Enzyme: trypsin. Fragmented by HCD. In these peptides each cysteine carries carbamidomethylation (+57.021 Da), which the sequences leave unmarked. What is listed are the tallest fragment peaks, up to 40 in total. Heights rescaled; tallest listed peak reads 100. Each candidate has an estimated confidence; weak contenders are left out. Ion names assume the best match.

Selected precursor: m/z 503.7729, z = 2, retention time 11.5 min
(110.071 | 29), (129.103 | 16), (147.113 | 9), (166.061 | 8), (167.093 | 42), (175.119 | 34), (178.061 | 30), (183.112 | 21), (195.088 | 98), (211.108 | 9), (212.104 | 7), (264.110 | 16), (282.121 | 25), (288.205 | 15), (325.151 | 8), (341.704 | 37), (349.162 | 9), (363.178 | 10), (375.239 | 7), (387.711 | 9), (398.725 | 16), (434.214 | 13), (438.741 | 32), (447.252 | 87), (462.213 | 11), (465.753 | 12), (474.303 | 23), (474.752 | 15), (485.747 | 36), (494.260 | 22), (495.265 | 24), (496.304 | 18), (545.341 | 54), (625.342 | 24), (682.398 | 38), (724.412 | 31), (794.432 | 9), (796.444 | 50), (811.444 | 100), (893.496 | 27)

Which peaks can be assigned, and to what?
175.119 = y1; 375.239 = y3; 474.303 = y4; 545.341 = y5; 682.398 = y6; 341.704 = y6^2; 796.444 = y7; 398.725 = y7^2; 893.496 = y8; 447.252 = y8^2; 211.108 = b2; 325.151 = b3; 462.213 = b4; 438.741 = y8-NH3^2; 183.112 = a2; 434.214 = a4; 495.265 = prec-NH3^2; 212.104 = PN internal; 349.162 = PNH internal; 110.071 = immonium H

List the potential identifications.
[Acetyl]-APNHAVVTR (confidence 99%)

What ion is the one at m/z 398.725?
The ion y7^2 gives the peak at m/z 398.725; it corresponds to the last 7 residues (NHAVVTR), charge 2+.